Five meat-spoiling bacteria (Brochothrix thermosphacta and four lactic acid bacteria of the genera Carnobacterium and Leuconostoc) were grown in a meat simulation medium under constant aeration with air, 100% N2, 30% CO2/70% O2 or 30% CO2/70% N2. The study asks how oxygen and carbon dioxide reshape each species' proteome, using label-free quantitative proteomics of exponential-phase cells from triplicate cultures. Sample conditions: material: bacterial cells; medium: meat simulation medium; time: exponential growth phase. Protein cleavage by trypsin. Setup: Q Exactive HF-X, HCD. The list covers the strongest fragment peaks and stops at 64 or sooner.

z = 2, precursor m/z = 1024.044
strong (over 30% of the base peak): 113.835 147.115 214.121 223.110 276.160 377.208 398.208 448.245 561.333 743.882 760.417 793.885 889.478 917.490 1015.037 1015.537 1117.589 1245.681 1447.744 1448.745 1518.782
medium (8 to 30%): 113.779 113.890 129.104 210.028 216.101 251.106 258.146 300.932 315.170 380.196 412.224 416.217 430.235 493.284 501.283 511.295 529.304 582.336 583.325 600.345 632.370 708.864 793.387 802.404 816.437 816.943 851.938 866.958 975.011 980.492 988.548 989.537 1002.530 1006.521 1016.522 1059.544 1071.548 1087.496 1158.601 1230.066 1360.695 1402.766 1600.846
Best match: VNTTLASDKEVEQALATEK
Probability: 99%
Also possible: n/a
Mods: none | Chemical formula: C86H147N23O34 | Calculated mass: 2046.0481 Da | Matched intensity: 67% | Bonds covered: 15 of 18 | Protein match: 16S rRNA (cytosine(967)-C(5))-methyltransferase (rsmB, A0AB35FYH1) | Location: 187-205 | Species: Leuconostoc gelidum | Order not shown by the fragments: V1-N2, S7-D8, E12-Q13
Peak annotations:
129.104,y1-H2O
147.115,y1
214.121,b2
216.101,int. NT
258.146,y2-H2O
276.160,y2
315.170,b3
377.208,y3
398.208,b4-H2O
416.217,b4
430.235,y4-H2O
448.245,y4
511.295,b5-H2O
529.304,b5
561.333,y5
582.336,b6-H2O
600.345,b6
632.370,y6
743.882,b14²⁺
802.404,b8
816.437,y15²⁺
816.943,y15²⁺ M+1
866.958,y16²⁺
889.478,y8
917.490,y17²⁺
988.548,y9
1015.037,p-H2O²⁺
1015.537,p-NH3²⁺
1059.544,b10
1117.589,y10
1158.601,b11
1245.681,y11
1447.744,y13
1448.745,y13 M+1
1518.782,y14